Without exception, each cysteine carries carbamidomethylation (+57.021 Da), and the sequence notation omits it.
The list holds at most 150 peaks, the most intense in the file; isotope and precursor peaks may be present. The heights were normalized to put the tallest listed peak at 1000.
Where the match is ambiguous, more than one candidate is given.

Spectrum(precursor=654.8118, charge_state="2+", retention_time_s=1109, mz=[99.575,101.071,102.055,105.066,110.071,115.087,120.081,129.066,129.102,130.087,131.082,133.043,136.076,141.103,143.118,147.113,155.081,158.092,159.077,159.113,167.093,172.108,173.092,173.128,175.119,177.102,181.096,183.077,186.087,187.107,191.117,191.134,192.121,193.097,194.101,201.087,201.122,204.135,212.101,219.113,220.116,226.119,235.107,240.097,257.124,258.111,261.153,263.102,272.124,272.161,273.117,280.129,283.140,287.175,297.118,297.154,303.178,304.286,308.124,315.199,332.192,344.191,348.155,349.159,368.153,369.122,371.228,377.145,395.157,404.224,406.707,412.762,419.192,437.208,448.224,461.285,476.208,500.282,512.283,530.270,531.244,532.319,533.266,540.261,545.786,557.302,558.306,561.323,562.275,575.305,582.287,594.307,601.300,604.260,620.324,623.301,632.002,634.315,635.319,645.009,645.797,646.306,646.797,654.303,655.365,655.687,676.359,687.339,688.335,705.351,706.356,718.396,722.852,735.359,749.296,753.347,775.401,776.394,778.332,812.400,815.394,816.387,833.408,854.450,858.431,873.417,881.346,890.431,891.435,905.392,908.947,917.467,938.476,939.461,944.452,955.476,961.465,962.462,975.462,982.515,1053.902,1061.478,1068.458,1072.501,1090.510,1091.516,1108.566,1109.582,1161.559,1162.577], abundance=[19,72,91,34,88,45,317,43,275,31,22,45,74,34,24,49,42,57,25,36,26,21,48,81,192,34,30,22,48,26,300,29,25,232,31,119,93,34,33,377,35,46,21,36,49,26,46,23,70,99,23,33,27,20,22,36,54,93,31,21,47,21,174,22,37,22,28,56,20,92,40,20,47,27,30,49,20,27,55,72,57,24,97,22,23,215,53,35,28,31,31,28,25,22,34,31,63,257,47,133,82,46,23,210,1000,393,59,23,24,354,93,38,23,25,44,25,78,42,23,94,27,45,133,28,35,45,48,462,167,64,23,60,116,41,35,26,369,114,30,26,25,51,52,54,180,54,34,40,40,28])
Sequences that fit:
  FAEAGQATETQR (high)
Mods: none
Elemental formula: C54H85N17O21
Error: -1.2 ppm
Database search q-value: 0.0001
Taxon: Toxoplasma gondii
Residues the ladder does not order: F1-A2
Peak annotations: 101.071 is Q immonium, 102.055 is E immonium, 120.081 is F immonium, 129.066 is int(AG), 155.081 is int(AT-H2O), 158.092 is y1-NH3, 173.092 is int(AT), 175.119 is y1, 183.077 is int(AE-H2O), 186.087 is int(GQ), 191.117 is a2, 192.121 is a2 isotope, 201.087 is int(AE), 219.113 is b2, 220.116 is b2 isotope, 257.124 is int(AGQ), 272.124 is int(AEA), 303.178 is y2, 348.155 is b3, 349.159 is b3 isotope, 404.224 is y3, 419.192 is b4, 437.208 is y8-NH3^2+, 476.208 is b5, 533.266 is y4, 634.315 is y5, 635.319 is y5 isotope, 687.339 is y6-H2O, 705.351 is y6, 706.356 is y6 isotope, 815.394 is y7-H2O, 816.387 is y7-NH3, 833.408 is y7, 890.431 is y8, 891.435 is y8 isotope, 905.392 is b9, 961.465 is y9, 962.462 is y9 isotope, 1072.501 is y10-H2O, 1090.510 is y10, 1091.516 is y10 isotope

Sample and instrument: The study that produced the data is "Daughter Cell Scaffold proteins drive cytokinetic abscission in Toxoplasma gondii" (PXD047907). Sample source (organism): Toxoplasma gondii GT1. The sample: material: tachyzoites. The proteins had been digested by trypsin. Spectra were acquired on Q Exactive.